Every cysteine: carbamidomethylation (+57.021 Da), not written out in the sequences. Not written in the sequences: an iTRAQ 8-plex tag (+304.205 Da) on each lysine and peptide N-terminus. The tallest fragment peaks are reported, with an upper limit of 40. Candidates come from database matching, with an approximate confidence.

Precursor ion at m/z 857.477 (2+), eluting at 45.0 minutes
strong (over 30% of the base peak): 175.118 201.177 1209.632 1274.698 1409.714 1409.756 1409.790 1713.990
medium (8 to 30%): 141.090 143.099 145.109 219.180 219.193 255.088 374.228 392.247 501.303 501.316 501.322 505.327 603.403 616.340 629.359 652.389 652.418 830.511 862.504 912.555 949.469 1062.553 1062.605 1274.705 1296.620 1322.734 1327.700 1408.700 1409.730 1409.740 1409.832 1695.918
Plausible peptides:
* SLFIFGEDNIVR (0.99)
PTMs: only the fixed ones
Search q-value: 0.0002
Taxon: Felis catus
Residues whose order the peaks leave open: G6-E7, I10-V11
Labelled peaks:
mz,ion
175.118,y1
501.316,y4
616.340,y5
949.469,y8
1062.553,y9
1209.632,y10
1322.734,y11
392.247,b1
505.327,b2
652.389,b3
912.555,b5
1327.700,b9

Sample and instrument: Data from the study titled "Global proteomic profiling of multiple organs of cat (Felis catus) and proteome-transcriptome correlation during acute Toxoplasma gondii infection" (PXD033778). Source organism: Felis catus. Sample details: time: 7 days post-infection. For digestion, trypsin was used. The instrument used was TripleTOF 5600.